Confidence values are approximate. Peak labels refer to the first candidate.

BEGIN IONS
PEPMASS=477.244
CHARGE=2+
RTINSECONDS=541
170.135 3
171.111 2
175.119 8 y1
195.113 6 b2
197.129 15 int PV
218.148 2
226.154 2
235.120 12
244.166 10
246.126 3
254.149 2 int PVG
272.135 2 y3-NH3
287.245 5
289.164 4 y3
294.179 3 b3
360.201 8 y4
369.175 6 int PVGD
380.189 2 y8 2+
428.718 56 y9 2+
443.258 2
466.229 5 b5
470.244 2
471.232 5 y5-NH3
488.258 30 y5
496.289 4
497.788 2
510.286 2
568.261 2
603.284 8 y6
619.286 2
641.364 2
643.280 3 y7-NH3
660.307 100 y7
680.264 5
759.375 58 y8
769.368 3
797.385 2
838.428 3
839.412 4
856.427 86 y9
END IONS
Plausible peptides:
1. PPVGDQAGGR, secure
PTMs: none | Elemental formula: C39H64N14O14 | Monoisotopic mass: 952.4726 Da | Backbone bonds with an ion: 8 of 9

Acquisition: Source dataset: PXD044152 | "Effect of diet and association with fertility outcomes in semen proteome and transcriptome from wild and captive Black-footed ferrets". The sample was prepared from Mustela nigripes. Conditions of this sample: material: semen (pooled by diet group); method: C18 nanoLC 60 min, Orbitrap Exploris 480, data-dependent acquisition. Peptides were generated by digestion with trypsin.